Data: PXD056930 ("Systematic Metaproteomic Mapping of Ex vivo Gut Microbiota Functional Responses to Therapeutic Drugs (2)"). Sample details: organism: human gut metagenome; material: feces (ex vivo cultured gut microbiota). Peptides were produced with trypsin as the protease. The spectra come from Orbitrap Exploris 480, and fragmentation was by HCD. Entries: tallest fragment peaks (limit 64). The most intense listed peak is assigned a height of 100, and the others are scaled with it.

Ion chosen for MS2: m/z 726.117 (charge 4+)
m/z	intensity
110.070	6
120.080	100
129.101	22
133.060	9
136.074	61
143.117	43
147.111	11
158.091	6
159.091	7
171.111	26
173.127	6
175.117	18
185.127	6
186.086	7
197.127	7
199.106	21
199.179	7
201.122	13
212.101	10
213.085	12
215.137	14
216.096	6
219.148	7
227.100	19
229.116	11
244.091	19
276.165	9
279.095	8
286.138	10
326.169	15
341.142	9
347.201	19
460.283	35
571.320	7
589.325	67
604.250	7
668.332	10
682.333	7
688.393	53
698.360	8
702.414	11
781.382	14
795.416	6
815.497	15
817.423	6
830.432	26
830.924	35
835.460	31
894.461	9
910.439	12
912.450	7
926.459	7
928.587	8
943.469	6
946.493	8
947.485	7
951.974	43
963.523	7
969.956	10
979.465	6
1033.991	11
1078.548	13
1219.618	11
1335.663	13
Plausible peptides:
1. TPSPISHLKDQMPEVYDQFVEIATR (99%)
Chemical formula: C129H201N33O41S | Calculated monoisotopic mass: 2900.4378 Da | Share of listed intensity explained: 66% | Cleavages seen: 14 of 24 | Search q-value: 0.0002 | Precursor neutral mass: 2900.439 Da | Residues the ladder does not order: T1-P2, P4-M12, P13-E14
Ions assigned: imm. H at 110.070, imm. F at 120.080, imm. Y at 136.074, y(1)-NH3 at 158.091, a(2) at 171.111, internal-IS-CO at 173.127, y(1) at 175.117, internal-IA at 185.127, b(2) at 199.106, internal-IS at 201.122, internal-DQ-CO at 216.096, internal-PE at 227.100, internal-EV at 229.116, internal-DQ at 244.091, y(2) at 276.165, internal-YD at 279.095, b(3) at 286.138, internal-PEV at 326.169, y(3) at 347.201, y(4) at 460.283, y(5)-H2O at 571.320, y(5) at 589.325, b(12)^2 at 668.332, y(6) at 688.393, b(14)^2 at 781.382, b(15)^2 at 830.924, y(7) at 835.460, b(16)^2 at 912.450, y(8)-NH3 at 946.493, y(8) at 963.523, b(17)^2 at 969.956, b(18)^2 at 1033.991, y(9) at 1078.548, b(12) at 1335.663